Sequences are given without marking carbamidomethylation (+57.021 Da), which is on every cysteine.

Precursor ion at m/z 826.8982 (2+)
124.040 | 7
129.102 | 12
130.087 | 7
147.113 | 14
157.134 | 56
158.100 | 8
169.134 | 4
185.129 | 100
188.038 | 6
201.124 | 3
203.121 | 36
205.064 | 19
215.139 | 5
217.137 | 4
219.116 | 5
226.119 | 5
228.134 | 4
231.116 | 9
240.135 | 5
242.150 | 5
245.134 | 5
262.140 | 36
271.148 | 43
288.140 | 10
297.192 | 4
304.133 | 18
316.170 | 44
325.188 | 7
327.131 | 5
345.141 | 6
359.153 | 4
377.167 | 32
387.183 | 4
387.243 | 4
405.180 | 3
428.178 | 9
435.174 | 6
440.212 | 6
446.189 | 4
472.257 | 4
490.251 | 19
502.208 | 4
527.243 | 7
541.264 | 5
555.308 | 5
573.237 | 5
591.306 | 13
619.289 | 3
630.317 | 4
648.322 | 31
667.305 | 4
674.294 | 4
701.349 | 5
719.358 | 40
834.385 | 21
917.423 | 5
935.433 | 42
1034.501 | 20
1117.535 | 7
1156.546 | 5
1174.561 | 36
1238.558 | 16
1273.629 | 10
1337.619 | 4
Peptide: ALMVGM(+15.99)VTDAGTIDDK
Confidence: 99%
Other candidates: none in contention
Mods: oxidation on M6
Formula: C68H117N17O26S2
Matched intensity: 79%
Backbone bonds with an ion: 13 of 15
Protein's organism: Treponema denticola
Residues the ladder does not order: A1-L2, G11-T12
Annotation:
147.113 → y_1
262.140 → y_2
377.167 → y_3
490.251 → y_4
648.322 → y_6
719.358 → y_7
834.385 → y_8
935.433 → y_9
1034.501 → y_10
1238.558 → y_12
1337.619 → y_13
185.129 → b_2
316.170 → b_3
472.257 → b_5
619.289 → b_6
129.102 → y_1-H2O
130.087 → y_1-NH3
359.153 → y_3-H2O
701.349 → y_7-H2O
917.423 → y_9-H2O
1117.535 → y_11-CH4SO
1174.561 → y_12-CH4SO
1273.629 → y_13-CH4SO
157.134 → a_2
201.124 → VT internal
203.121 → MV-CO internal
205.064 → GM(+15.99) internal
215.139 → TI internal
217.137 → LM-CO internal
231.116 → MV internal
245.134 → LM internal
288.140 → MVG internal
304.133 → VGM(+15.99) internal
345.141 → TDAG internal
405.180 → GM(+15.99)VT internal
435.174 → MVGM(+15.99) internal

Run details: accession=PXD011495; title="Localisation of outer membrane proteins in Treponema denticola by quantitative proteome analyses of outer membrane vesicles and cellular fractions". The sample was obtained from Treponema denticola ATCC 35405. Label-free proteomics of Treponema denticola outer membrane vesicles and cellular fractions to localise outer membrane proteins and lipoproteins. Whole cell samples are compared with other fractions across replicates. Recorded for this sample: strain: ATCC 35405. The digesting enzyme was trypsin. Peptides were fragmented with HCD and the spectra were recorded on Q Exactive.